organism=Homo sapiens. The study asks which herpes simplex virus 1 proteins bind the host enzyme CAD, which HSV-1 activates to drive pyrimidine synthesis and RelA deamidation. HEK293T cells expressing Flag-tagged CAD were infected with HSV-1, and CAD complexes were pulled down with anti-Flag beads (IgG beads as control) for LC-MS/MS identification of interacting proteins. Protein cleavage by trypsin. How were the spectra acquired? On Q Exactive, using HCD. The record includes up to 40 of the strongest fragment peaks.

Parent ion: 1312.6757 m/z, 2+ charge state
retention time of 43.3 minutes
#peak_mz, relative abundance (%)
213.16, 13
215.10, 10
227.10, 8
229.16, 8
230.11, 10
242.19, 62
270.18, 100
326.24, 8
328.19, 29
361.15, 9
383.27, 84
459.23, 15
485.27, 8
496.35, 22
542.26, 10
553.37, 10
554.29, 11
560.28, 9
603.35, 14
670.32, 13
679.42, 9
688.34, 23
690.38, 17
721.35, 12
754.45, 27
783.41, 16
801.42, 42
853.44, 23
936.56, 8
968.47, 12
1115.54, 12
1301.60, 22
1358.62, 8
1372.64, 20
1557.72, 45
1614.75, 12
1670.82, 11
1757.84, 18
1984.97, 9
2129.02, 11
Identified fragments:
  603.35 y6
  690.38 y7 +S
  853.44 y8 +Y
  968.47 y9 +D
  1115.54 y10 +F
  1301.60 y12 +GE
  1372.64 y13 +A
  1557.72 y15 +GQ
  1670.82 y16 +I
  1757.84 y17 +S
  1984.97 y20 +GGL
  2129.02 y22 +GS
  270.18 b2 +(cam)-VL
  383.27 b3 +I
  496.35 b4 +L
  553.37 b5 +G
  754.45 b8 +SGG
  679.42 b7-H2O
  936.56 b10-H2O
  242.19 a2
Leading candidate: (cam)-VLILGSGGLSIGQAGEFDYSGSQAIK
Estimated confidence: 0.70
Measured neutral mass: 2623.337 Da